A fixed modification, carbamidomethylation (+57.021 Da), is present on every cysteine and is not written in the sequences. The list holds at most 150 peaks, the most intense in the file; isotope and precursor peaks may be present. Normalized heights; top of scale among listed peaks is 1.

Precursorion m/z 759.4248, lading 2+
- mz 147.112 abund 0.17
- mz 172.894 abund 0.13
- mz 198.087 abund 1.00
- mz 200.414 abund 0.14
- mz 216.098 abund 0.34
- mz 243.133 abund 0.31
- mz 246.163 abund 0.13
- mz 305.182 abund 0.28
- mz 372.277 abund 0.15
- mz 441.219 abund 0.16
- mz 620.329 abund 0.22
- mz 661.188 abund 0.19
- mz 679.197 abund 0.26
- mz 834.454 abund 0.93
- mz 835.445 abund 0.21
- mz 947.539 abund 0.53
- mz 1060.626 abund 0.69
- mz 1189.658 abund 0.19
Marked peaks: 147.112 y1+ +K, 305.182 y3+ +TG, 620.329 y6+ +DTV, 834.454 y8+ +TL, 947.539 y9+ +L, 1060.626 y10+ +L, 1189.658 y11+ +E, 216.098 b3+ +GSA, 198.087 b3-H2O+, 243.133 LE internal
Best hit: GSALELLTLDTVTGK, 0.99
Formula: C66H116N16O24; Mass error: +0.1 ppm; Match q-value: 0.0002; Organism: Caenorhabditis elegans; Neutral mass: 1516.835 Da; Order not shown by the fragments: G1-A3, T8-L9, D10-V12, T13-G14

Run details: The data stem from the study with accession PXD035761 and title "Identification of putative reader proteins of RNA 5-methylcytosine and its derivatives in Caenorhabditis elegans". Species sampled: Caenorhabditis elegans. The sample: material: whole worm lysate, RNA bait pulldown; time: gravid adult; medium: NGM plates with E. coli HB101. Digested with trypsin. Acquisition instrument: Q Exactive. Charge deconvolution was applied to those fragments whose charge was readable.